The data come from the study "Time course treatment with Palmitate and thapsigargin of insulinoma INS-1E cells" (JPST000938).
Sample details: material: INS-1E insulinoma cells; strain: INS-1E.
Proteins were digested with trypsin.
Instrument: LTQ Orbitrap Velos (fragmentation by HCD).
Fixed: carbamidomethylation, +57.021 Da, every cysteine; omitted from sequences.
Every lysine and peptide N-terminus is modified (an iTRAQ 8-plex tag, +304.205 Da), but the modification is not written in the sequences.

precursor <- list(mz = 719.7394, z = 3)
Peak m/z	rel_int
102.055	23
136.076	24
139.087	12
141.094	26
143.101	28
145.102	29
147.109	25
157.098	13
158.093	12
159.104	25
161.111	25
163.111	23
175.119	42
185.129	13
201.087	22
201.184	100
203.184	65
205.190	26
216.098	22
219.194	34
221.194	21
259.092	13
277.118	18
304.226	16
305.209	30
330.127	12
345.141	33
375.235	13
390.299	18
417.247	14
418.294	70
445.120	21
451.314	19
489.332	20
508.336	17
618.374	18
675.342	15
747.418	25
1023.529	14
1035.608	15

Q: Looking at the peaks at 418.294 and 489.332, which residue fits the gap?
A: Observed difference: 71.038. Matching residue: alanine (A). Residue mass: 71.037.

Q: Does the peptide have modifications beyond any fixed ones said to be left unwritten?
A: No reportable modification.

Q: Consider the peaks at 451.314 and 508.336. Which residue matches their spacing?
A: Gap 57.022: glycine (G), residue mass 57.021.

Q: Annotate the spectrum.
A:
451.314 y1 +K
508.336 y2 +G
1035.608 y6
418.294 b1 +I
489.332 b2 +A
618.374 b3 +E
747.418 b4 +E
1023.529 b6 +FE
390.299 a1
330.127 AEE internal
102.055 immonium E
305.209 whole tag

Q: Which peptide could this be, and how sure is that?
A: IAEEFEVELERGK (prob. 99%)

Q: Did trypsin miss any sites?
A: missed=1; after R11.

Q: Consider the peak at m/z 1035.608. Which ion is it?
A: The peak at m/z 1035.608 comes from y6, that is, the last 6 residues (ELERGK), charge 1+.